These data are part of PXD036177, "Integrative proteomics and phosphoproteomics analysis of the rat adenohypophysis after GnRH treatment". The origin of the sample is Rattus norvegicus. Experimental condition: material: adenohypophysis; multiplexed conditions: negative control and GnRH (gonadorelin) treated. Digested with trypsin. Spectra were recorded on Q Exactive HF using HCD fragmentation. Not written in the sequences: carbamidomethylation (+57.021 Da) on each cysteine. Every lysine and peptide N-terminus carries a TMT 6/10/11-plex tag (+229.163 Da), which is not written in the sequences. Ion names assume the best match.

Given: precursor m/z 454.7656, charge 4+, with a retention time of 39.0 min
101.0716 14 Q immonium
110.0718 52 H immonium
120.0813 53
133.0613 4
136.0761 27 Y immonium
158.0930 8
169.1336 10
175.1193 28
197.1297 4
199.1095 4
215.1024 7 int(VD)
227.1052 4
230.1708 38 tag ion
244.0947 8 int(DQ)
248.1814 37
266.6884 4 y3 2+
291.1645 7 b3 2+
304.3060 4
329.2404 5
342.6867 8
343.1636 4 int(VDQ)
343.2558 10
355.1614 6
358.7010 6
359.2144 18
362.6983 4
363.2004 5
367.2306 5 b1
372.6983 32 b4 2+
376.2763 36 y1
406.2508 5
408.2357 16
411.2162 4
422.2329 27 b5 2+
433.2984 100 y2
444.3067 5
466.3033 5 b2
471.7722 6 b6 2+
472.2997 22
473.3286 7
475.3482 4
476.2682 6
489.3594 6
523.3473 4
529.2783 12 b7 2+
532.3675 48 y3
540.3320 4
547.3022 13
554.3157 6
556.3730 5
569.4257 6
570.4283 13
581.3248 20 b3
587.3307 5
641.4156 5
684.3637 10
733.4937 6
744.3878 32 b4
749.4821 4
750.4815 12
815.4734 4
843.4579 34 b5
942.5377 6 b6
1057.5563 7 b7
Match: HVDYVVDQVVGK
Estimated confidence: near certain
Modified residues: only the fixed ones; Molecular formula: C77[13C]8H136N18[15N]2O23; Monoisotopic mass: 1815.0296 Da; Precursor mass error: +2.0 ppm; Measured neutral mass: 1815.033 Da; Order not fixed by the main ion series: Q8-V9